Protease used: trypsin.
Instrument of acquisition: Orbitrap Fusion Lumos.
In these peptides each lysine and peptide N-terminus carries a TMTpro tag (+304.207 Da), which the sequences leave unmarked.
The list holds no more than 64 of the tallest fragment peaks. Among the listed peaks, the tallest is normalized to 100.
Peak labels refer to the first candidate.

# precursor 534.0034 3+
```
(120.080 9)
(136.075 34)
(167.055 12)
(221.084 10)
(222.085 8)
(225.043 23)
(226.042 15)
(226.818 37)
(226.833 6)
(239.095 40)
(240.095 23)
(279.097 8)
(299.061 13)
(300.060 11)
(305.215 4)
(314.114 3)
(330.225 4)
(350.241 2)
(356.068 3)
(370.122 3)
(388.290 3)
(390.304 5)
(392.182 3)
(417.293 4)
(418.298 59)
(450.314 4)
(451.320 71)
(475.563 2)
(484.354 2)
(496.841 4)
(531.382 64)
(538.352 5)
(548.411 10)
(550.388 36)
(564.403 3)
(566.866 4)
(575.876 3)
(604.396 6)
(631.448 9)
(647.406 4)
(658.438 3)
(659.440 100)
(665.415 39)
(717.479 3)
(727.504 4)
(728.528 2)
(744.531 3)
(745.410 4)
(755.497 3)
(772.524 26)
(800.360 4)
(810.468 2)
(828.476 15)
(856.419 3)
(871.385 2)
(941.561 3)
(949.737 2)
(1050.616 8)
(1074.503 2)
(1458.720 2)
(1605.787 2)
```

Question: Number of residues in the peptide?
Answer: Peptide length = 8 residues.

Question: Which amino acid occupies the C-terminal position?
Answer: Lysine, symbol K.

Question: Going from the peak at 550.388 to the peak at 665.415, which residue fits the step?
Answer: Observed difference: 115.027. Matching residue: aspartate (D). Residue mass: 115.027.

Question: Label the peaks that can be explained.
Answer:
451.320 y1
550.388 y2
665.415 y3
828.476 y4
941.561 y5
418.298 b1
531.382 b2
659.440 b3
772.524 b4
1050.616 b6
647.406 y3-H2O
810.468 y4-H2O
755.497 b4-NH3
390.304 a1
631.448 a3
744.531 a4
279.097 internal YD
392.182 internal IYD
136.075 imm. Y
305.215 whole tag

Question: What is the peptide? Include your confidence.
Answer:
* LLQIYDVK (secure)

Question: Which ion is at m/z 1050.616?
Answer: The peak at m/z 1050.616 belongs to b6, i.e. the first 6 residues (LLQIYD), charge 1+.

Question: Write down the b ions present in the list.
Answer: b1, b2, b3, b4 and b6.

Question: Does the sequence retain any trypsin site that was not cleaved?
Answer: No missed cleavages.